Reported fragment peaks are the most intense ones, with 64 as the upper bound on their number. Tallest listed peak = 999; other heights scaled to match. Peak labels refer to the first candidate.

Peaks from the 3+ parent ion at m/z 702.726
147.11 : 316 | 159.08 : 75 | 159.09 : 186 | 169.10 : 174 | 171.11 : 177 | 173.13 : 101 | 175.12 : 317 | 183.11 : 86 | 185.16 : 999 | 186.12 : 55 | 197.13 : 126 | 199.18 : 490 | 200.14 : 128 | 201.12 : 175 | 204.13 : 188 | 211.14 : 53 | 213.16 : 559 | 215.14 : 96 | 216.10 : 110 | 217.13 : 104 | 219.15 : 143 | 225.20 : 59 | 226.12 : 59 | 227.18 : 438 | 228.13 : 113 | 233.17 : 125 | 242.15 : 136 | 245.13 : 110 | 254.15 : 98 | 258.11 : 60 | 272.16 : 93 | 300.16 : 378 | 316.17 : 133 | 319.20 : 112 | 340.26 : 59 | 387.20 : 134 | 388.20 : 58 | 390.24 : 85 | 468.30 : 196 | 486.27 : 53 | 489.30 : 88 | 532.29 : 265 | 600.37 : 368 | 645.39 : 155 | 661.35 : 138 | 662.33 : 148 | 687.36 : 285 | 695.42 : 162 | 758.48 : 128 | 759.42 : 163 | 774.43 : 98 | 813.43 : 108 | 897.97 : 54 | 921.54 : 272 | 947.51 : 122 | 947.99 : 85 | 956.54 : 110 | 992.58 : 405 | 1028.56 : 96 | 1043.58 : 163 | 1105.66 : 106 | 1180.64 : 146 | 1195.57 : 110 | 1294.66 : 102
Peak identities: a2 at 185.16; b2 at 213.16; y6 at 600.37; y1 at 147.11; b10^2 at 532.29; immonium W at 159.09; y10 at 1043.58; y11 at 1180.64; y18^2 at 947.51; y9 at 956.54; b8 at 813.43; internal VTA-H2O at 254.15; internal VTA at 272.16; y17^2 at 897.97
Peptide candidates: {"VIVTADDVLHSWAVPSLGVK": "probable"}
PTMs: none; Calculated monoisotopic mass: 2105.1521 Da; Intensity explained: 33%; Cleavages seen: 8 of 19; From protein: Cytochrome c oxidase subunit 2 (COX2, Q27GW5); Protein positions: 151-170; Residues the ladder does not order: V1-I2, T4-V8, W12-V14, P15-V19

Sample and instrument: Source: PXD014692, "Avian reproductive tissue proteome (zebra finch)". The sample derives from Taeniopygia guttata. Conditions of this sample: run type: fraction series; extract: RIPA buffer protein extract, SDS-PAGE in-gel tryptic digest. Digestion: trypsin. Run on Q Exactive, fragmented with HCD.